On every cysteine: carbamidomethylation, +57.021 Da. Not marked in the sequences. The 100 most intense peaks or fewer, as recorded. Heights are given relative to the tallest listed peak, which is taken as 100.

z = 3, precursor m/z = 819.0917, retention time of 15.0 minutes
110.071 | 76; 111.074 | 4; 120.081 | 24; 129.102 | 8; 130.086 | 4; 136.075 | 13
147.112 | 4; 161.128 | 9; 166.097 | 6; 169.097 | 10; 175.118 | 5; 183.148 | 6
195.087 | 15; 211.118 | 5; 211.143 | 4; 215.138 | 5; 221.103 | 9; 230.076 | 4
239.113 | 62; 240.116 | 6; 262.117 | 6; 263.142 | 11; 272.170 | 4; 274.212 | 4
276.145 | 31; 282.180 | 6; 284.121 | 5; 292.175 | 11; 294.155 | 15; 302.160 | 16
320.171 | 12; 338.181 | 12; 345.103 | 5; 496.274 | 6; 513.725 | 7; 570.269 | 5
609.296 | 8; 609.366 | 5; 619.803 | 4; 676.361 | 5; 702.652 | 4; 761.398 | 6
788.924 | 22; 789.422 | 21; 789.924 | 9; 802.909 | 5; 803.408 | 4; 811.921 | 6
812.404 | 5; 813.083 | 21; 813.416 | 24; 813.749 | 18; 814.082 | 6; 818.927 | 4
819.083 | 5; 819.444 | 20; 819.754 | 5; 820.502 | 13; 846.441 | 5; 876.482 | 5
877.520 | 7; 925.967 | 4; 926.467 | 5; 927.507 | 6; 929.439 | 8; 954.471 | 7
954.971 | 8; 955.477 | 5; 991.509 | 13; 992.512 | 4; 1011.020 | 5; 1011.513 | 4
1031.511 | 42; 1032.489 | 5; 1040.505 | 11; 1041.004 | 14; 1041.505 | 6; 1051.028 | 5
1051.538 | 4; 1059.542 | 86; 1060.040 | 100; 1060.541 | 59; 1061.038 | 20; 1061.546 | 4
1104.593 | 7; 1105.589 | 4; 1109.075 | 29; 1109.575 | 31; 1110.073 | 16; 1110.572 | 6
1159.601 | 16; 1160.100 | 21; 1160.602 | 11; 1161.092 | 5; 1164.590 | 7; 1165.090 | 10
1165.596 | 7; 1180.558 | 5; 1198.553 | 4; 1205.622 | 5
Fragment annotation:
imm H 110.071
imm H isotope 111.074
imm F 120.081
imm Y 136.075
y1+ 175.118
internal PL-CO 183.148
a2+ 211.118
internal PL 211.143
b2-H2O+ 221.103
b2+ 239.113
b2+ isotope 240.116
y2+ 272.170
b3-H2O+ 320.171
b3+ 338.181
y12++ 788.924
y12++ isotope 789.422
y12++ 2nd isotope 789.924
p-H2O+++ 813.083
p-H2O+++ isotope 813.416
p-H2O+++ 2nd isotope 813.749
p-H2O+++ 3rd isotope 814.082
p+++ 819.083
y13++ 846.441
y7-NH3+ 929.439
y15++ 954.471
y15++ isotope 954.971
y15++ 2nd isotope 955.477
y16++ 1011.020
y16++ isotope 1011.513
y17-NH3++ 1051.028
y17-NH3++ isotope 1051.538
y8+ 1059.542
y8+ isotope 1060.541
y8+ 2nd isotope 1061.546
y18++ 1109.075
y18++ isotope 1109.575
y18++ 2nd isotope 1110.073
y18++ 3rd isotope 1110.572
y19++ 1159.601
y19++ isotope 1160.100
y19++ 2nd isotope 1160.602
Sequence: HTVPLSEDQLLYLPFRNCPR - 0.99
Mods: only the fixed ones | Elemental formula: C110H171N31O31S | Calculated monoisotopic mass: 2454.2478 Da | Precursor mass error: +2.2 ppm | Bonds covered: 10 of 19 | Protein match: Prostatic acid phosphatase (ACP3, P15309) | Residues: 144-163 | Protein's organism: Homo sapiens | Measured neutral mass: 2454.253 Da

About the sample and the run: Sample species: Homo sapiens. Sample details: material: seminal plasma. For these spectra the fragmentation method was HCD.